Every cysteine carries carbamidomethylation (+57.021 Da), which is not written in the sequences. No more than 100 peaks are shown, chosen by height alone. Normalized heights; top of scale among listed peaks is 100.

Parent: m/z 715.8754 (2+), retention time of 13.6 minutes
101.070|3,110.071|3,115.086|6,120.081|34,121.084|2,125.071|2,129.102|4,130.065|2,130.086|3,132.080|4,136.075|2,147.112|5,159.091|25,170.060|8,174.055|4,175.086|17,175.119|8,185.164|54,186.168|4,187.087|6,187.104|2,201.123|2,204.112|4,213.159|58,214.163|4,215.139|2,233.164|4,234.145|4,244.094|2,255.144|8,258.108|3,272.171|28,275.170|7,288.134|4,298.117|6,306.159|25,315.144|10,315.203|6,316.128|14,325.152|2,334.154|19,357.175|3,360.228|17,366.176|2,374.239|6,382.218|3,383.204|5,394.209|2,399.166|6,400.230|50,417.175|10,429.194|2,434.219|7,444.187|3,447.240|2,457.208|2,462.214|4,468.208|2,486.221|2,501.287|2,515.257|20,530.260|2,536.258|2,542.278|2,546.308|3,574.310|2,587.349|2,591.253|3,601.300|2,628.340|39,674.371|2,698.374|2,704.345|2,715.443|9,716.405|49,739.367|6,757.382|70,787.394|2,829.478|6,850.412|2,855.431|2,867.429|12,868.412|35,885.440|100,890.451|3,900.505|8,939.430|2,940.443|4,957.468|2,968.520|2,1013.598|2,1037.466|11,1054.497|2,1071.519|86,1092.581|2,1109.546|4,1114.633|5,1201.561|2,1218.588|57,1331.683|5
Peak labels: 101.070 is immonium Q, 120.081 is immonium F, 121.084 is immonium F isotope, 159.091 is immonium W, 175.119 is y1, 185.164 is a2, 186.168 is a2 isotope, 213.159 is b2, 214.163 is b2 isotope, 244.094 is int DQ, 255.144 is y2-NH3, 258.108 is int QE, 272.171 is y2, 306.159 is y5-NH3^2, 315.144 is int WQ, 334.154 is int FW, 357.175 is int LDQ, 360.228 is b3, 382.218 is y3-H2O, 383.204 is y3-NH3, 400.230 is y3, 434.219 is y7-H2O^2, 444.187 is int WQE, 447.240 is int LFW, 462.214 is int FWQ, 486.221 is int QELD, 515.257 is y4, 536.258 is y8^2, 546.308 is b4, 591.253 is int FWQE, 628.340 is y5, 674.371 is b5, 739.367 is y6-H2O, 757.382 is y6, 867.429 is y7-H2O, 868.412 is y7-NH3, 885.440 is y7, 1054.497 is y8-NH3, 1071.519 is y8, 1201.561 is y9-NH3, 1218.588 is y9, 1331.683 is y10
Plausible peptides:
#1 VLFWQELDQPR, 0.99
Mass error: +0.6 ppm | Intensity explained: 74% | Measured neutral mass: 1429.736 Da

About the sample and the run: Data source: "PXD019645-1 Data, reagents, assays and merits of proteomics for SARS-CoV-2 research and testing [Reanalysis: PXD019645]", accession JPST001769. The proteins underwent trypsin digestion. For these measurements the instrument was Orbitrap Fusion Lumos.